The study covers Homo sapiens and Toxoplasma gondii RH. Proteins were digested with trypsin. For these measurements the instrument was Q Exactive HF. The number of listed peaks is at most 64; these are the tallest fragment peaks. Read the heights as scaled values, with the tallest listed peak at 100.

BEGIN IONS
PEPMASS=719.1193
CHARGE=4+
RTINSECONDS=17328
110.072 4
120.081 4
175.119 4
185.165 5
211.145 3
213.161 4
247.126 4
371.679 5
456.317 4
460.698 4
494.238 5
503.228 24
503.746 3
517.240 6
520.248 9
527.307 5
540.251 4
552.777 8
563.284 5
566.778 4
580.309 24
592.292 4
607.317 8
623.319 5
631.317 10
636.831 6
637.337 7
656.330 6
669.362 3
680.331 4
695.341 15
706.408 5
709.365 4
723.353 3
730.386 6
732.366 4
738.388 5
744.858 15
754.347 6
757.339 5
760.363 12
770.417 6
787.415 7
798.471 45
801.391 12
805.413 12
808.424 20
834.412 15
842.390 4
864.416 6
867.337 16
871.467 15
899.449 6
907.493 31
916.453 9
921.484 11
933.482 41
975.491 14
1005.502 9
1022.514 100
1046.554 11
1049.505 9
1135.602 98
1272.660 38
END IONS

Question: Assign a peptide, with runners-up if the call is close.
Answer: RGSSDKEC[+57.0215]LVLNELHIDVLDYIER
Posterior probability: 0.99

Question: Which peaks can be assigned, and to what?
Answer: y8 (1022.514), y9 (1135.602), y10 (1272.660), y7 (907.493), y4 (580.309), b5 (503.228), y6 (808.424), y5 (695.341), y14(2+) (871.467), b13(2+) (744.858), b17-17(2+) (975.491), b7 (760.363), b14(2+) (801.391), b6 (631.317), y8-17 (1005.502), y10(2+) iso1 (637.337), b9(2+) (517.240), b17(3+) (656.330), y10(2+) (636.831), y4-17 (563.284), internal LV-28 (185.165), internal NELH (494.238), b11(2+) (623.319), b7-18(2+) (371.679), b10(2+) (566.778), a7 (732.366), y1 (175.119), internal LV (213.161), b12(2+) (680.331), immonium H (110.072), b8(2+) (460.698)

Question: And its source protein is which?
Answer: Coatomer subunit beta (Q9U4N3, Toxoplasma gondii), residues 918 to 941 (other genes whose proteins hold it: 1).

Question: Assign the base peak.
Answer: The signal at m/z 1022.514 is annotated y8: the last 8 residues (DVLDYIER), charge 1+.